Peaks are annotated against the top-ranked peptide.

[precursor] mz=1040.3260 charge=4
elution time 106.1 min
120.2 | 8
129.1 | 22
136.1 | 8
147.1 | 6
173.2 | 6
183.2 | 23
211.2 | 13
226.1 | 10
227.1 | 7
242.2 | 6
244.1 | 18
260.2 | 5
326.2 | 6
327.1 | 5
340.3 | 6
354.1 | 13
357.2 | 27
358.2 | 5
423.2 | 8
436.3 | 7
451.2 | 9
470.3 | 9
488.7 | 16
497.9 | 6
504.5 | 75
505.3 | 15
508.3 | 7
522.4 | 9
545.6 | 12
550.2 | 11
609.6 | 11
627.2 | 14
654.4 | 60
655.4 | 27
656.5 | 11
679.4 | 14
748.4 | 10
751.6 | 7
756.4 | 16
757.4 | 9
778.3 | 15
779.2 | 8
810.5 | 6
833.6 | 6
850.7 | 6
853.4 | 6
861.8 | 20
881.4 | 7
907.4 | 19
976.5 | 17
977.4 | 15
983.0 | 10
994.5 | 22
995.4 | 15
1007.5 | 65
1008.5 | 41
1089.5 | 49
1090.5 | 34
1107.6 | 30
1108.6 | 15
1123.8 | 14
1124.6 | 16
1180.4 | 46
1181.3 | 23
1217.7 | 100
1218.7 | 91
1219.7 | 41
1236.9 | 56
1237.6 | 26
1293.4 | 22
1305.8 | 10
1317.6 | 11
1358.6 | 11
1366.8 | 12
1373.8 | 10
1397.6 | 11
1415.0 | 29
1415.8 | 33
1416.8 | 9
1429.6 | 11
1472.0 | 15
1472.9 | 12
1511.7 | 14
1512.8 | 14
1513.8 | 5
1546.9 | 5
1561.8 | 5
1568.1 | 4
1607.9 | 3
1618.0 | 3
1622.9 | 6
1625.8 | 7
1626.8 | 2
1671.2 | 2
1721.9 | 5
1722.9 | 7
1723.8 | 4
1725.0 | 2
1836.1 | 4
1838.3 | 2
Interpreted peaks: 147.1 y1 +K, 260.2 y2 +L, 654.4 y6, 853.4 y8 +AQ, 1007.5 y10 +PG, 504.5 y10++, 1217.7 y12 +PL, 609.6 y12++, 451.2 b4, 226.1 b4++, 550.2 b5 +V, 679.4 b6 +E, 340.3 b6++, 778.3 b7 +V, 907.4 b8 +E, 994.5 b9 +S, 497.9 b9++, 1107.6 b10 +I, 1317.6 b12 +PL, 1123.8 b21++, 1180.4 b22++ +I, 1293.4 b24++ +LI, 1415.0 b26++ +QD, 129.1 y1-H2O, 242.2 y2-H2O, 976.5 b9-H2O, 1089.5 b10-H2O, 1397.6 b13-NH3, 1511.7 b14-H2O, 1625.8 b15-NH3, 1721.9 b16-H2O, 1722.9 b16-NH3, 423.2 a4, 1236.9 b23++ or y35+++, 655.4 y6 13C, 779.2 b7 13C, 995.4 b9 13C, 1008.5 y10 13C, 1090.5 b10-H2O 13C, 1108.6 b10 13C, 1218.7 y12 13C, 1626.8 b15-NH3 13C, 1723.8 b16-NH3 13C
Leading candidate: NAQHVEVESIPLPDLPHAPSNILIQDIPLPGAQPPSILK 0.90
Modifications: none | Molecular formula: C189H305N49O56 | Calculated monoisotopic mass: 4157.2525 Da | Precursor mass error: +5.4 ppm | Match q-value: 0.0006 | Measured neutral mass: 4157.275 Da | Stretches of unproven order: N1-H4, P11-L12, P13-N21, Q25-D26, P28-L29, P30-G31, A32-Q33, P34-I37

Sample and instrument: The sample material stems from Xenopus laevis. The study asks why the histone variant H3.3, and in particular its serine 31, is required for Xenopus gastrulation. Biotinylated H3.3 N-terminal tail peptides (wild type, S31A, phospho-mimic S31D) were used as baits in pull-downs from interphase or mitotic Xenopus egg extracts to identify proteins attracted or repelled by the S31 change. Conditions of this sample: material: egg extract; extract: biotinylated H3.3 N-terminal tail peptide pull-down, streptavidin beads. Proteins were subjected to digestion with trypsin. Setup: Orbitrap Fusion, HCD. Fragments were measured at unit resolution, so match them within 0.5 m/z.